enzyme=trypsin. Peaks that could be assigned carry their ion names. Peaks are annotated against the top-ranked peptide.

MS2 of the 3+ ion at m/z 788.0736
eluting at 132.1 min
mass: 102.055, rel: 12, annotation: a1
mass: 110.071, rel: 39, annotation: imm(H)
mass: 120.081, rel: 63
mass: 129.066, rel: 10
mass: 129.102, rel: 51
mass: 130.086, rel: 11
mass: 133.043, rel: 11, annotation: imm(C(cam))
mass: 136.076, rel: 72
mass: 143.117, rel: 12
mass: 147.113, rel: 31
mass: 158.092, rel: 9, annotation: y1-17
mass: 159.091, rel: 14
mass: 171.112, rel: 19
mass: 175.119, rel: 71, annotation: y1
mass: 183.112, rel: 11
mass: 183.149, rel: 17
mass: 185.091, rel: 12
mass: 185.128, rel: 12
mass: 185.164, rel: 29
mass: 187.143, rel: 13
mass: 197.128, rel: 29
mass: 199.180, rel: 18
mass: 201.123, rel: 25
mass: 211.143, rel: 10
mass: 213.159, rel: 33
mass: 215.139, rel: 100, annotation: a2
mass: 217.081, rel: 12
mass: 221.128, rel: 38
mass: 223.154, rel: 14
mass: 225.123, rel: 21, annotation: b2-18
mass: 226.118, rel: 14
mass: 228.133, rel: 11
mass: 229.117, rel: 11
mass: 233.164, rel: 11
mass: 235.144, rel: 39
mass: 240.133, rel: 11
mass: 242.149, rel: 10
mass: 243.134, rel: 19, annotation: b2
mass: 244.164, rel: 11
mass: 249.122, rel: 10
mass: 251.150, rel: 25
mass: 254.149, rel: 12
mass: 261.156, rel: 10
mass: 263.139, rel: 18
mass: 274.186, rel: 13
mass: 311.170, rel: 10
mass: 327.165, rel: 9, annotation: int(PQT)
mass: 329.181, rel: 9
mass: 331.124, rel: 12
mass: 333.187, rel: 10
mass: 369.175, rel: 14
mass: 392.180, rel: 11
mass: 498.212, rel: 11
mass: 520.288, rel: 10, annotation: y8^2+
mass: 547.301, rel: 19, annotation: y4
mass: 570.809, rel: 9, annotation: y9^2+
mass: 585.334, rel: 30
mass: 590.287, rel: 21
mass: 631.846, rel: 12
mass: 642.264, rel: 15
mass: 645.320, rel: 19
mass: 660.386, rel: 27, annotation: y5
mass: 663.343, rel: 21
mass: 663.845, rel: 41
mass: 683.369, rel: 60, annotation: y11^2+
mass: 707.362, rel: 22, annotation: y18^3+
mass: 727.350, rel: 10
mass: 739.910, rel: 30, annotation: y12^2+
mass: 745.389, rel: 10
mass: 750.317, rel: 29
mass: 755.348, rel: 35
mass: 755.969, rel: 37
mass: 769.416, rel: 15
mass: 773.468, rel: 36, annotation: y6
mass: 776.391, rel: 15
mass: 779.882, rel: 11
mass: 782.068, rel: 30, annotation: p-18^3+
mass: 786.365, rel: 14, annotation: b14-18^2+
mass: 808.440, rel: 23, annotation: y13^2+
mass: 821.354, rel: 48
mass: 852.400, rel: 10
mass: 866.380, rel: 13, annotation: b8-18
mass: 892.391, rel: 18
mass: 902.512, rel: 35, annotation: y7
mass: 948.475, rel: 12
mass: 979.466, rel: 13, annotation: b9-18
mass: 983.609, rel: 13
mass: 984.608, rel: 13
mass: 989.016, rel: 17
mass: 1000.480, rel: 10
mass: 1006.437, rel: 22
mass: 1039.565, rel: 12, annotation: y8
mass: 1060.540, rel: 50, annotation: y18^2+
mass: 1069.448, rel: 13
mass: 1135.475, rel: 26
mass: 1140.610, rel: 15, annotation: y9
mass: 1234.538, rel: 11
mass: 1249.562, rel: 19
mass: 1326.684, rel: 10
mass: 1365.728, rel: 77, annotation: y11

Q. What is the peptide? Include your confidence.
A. EIGTSC[Carbamidomethyl]VHLPQTHELIQLMR
Assignment confidence: high, 99%